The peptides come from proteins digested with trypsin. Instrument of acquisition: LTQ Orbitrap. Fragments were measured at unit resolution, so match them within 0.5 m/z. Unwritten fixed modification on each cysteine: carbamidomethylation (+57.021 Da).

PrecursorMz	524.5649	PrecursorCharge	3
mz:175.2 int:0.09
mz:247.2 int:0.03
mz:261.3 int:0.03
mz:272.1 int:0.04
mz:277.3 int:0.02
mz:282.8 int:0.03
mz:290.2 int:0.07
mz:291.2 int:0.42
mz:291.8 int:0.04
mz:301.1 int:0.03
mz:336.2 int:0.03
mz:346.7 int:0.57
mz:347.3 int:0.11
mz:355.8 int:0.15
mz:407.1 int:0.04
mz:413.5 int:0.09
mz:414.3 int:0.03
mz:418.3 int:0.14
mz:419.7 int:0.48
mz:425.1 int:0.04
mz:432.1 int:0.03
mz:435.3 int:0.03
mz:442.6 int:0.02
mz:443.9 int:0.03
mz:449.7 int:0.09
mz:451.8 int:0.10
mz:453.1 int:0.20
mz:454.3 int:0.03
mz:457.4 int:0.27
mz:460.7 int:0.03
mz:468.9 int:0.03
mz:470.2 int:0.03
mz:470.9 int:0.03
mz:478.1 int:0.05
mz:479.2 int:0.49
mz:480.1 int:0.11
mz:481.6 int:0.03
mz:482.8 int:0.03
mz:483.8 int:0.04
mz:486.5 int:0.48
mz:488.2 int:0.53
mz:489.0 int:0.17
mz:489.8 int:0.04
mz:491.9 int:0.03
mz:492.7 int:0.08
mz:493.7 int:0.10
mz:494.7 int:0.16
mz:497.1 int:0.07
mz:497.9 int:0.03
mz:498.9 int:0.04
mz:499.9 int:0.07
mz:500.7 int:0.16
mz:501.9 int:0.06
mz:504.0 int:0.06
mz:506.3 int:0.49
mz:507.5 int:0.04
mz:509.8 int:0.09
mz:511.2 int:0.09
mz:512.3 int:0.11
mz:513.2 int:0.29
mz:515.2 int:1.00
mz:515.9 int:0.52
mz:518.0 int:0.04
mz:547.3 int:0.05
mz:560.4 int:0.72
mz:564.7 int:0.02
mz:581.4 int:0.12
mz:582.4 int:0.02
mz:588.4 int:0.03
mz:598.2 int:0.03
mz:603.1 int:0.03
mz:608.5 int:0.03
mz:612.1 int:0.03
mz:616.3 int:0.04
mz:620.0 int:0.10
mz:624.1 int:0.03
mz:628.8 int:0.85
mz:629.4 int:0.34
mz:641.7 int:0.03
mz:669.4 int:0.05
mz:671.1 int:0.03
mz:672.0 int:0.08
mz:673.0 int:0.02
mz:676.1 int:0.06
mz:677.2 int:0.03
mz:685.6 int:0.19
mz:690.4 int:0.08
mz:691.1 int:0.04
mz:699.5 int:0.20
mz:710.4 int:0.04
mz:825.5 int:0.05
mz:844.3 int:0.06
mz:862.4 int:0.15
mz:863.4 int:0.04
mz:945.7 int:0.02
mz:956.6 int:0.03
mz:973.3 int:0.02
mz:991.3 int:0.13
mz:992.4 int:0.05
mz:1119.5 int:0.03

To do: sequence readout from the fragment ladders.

Precursor: m/z 524.5649; charge: 3+; neutral mass: 1570.673 Da.

Series: y; read from: C-terminus; start: water plus a proton (19.018):
y1 175.2: +156.2 = R
y2 290.2: +115.0 = D
y3 418.3: +128.1 = K/Q
y4 581.4: +163.1 = Y
y5 710.4: +129.0 = E
y6 825.5: +115.1 = D
y7 956.6: +131.1 = M
y8 1119.5: +162.9 = Y
The last y ion falls 452.2 short of MH+, which corresponds to residues not identified by this step

b series, read from the N-terminus, starting from a proton (1.007):
b 453.1: +452.1 = residues not identified by this step
b 616.3: +163.2 = Y
b 862.4: +246.1 = a gap (could be D + M, or F + V, or M(+15.99) + V, in either order)
b 991.3: +128.9 = E

The steps fix (452.1 Da)YMDEY(K/Q)DR, where a mass stands for residues that they leave open.

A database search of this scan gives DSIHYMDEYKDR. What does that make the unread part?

452.1 = DSIH (calculated 452.202)
Calculated mass 1570.672 Da; observed 1570.673 Da.

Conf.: 99%
Ion assignments:
ion	m/z
y_1	175.2
y_2	290.2
y_4++	291.2
y_5++	355.8
y_6++	413.5
y_3	418.3
y_9+++	419.7
b_4	453.1
b_4 isotope	454.3
y_10+++	457.4
y_7++	479.2
y_11+++	486.5
y_8++	560.4
y_4	581.4
y_4 isotope	582.4
b_5	616.3
y_9-H2O++	620.0
y_9++	628.8
y_10++	685.6
b_11++	699.5
y_5	710.4
y_6	825.5
b_7	862.4
b_7 isotope	863.4
y_7	956.6
b_8	991.3
b_8 isotope	992.4
y_8	1119.5